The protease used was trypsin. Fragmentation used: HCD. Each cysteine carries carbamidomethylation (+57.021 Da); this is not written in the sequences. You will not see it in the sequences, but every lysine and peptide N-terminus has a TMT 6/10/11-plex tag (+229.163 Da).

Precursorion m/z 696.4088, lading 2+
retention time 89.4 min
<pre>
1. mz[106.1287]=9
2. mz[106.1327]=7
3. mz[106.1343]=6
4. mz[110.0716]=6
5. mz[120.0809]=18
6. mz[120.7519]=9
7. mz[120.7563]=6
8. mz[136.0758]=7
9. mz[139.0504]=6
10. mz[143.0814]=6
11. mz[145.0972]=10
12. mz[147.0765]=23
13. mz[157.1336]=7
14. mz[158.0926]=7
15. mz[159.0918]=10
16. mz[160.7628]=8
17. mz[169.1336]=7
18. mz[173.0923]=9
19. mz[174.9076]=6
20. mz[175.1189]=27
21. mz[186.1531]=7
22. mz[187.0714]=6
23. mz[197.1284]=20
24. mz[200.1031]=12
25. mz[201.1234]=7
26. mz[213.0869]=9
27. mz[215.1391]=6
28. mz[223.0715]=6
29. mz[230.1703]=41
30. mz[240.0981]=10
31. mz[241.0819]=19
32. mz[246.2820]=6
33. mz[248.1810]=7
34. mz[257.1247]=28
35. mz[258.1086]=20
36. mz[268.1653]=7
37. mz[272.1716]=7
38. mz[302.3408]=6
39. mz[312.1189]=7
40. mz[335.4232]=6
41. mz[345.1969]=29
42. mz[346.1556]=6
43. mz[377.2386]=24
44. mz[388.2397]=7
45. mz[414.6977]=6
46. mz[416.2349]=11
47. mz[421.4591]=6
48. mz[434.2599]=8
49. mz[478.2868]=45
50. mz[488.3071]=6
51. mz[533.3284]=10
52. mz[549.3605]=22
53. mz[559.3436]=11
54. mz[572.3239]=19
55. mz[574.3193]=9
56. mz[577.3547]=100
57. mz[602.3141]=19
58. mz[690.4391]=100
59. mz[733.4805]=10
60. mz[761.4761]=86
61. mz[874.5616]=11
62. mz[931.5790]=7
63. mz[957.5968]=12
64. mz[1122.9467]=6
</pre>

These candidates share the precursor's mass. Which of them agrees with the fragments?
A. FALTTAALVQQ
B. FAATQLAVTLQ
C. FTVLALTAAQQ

FTVLALTAAQQ (C). Matched ions (b and y): 2 for A, 2 for B and 7 for C.

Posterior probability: 99%
Marked peaks: 147.0765 y1; 377.2386 b1; 478.2868 b2; 577.3547 b3; 690.4391 b4; 761.4761 b5; 874.5616 b6; 257.1247 y2-H2O; 258.1086 y2-NH3; 559.3436 b3-H2O; 957.5968 b7-H2O; 549.3605 a3; 733.4805 a5; 143.0814 int AA; 145.0972 int TA-CO; 173.0923 int TA; 197.1284 int LT-H2O; 200.1031 int AQ; 201.1234 int TV; 215.1391 int LT; 120.0809 imm F; 230.1703 cleaved tag